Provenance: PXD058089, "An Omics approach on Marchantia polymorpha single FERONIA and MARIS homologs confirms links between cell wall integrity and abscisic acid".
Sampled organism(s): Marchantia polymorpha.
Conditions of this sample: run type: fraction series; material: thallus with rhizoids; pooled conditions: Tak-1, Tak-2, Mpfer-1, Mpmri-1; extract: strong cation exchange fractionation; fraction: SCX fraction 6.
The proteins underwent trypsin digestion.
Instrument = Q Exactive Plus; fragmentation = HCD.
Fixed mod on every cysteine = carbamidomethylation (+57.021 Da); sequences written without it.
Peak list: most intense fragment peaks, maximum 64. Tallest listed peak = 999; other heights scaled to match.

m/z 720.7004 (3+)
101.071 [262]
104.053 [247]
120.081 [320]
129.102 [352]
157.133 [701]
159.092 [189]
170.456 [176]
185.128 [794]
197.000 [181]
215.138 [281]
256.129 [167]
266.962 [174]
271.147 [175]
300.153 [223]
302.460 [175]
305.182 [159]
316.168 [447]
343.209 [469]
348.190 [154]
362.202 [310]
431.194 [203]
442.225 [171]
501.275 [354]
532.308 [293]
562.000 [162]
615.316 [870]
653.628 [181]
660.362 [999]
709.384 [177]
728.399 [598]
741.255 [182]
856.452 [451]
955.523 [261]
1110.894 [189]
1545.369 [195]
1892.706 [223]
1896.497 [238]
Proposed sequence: AIMIADAMETGTVQINSAPAR - 0.90
Molecular formula: C90H154N26O31S2
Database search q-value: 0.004
Order not shown by the fragments: A1-I2, I4-D6, A7-T12, I15-N16, S17-A18, P19-R21
Marked peaks: {"imm. Q": 101.071, "imm. M": 104.053, "a2": 157.133, "b2": 185.128, "internal SAP": 256.129, "internal IAD": 300.153, "b3": 316.168, "y3": 343.209, "internal MIAD": 431.194, "y5": 501.275, "b6": 615.316, "y7": 728.399, "y8": 856.452, "y9": 955.523}